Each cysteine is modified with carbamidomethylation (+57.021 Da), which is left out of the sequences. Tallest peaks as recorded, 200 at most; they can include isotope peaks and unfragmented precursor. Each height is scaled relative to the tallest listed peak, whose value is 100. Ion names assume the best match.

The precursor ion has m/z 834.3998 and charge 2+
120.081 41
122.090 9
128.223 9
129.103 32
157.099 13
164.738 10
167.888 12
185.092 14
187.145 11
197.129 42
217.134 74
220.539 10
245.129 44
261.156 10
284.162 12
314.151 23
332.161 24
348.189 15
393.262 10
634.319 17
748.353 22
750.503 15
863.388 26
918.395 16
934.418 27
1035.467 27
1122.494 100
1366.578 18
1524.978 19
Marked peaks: 120.081 [immonium F], 129.103 [y1-H2O], 157.099 [internal SP-CO], 185.092 [internal SP], 187.145 [a2], 197.129 [b2-H2O], 217.134 [internal PF-CO], 245.129 [internal PF], 261.156 [y2], 284.162 [b3-H2O], 314.151 [internal SPF-H2O], 332.161 [internal SPF], 348.189 [y3], 634.319 [y6], 748.353 [y7], 863.388 [y8], 934.418 [y9], 1035.467 [y10], 1122.494 [y11]
Ranked matches:
- LTSPFSTADNGQTSNK	very high, 99%
Modifications: none
Precursor mass error: +3.1 ppm
Intensity explained: 82%
Bonds covered: 8 of 15
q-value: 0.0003
Source protein: Outer membrane efflux protein (TPE_0412, S5ZY33)
Protein positions: 106-121
Measured neutral mass: 1666.785 Da

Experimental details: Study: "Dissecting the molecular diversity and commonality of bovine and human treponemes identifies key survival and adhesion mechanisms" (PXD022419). Sample conditions: organism: Treponema pedis; material: cell pellet. Protease for the digest: trypsin. Acquisition instrument: Q Exactive.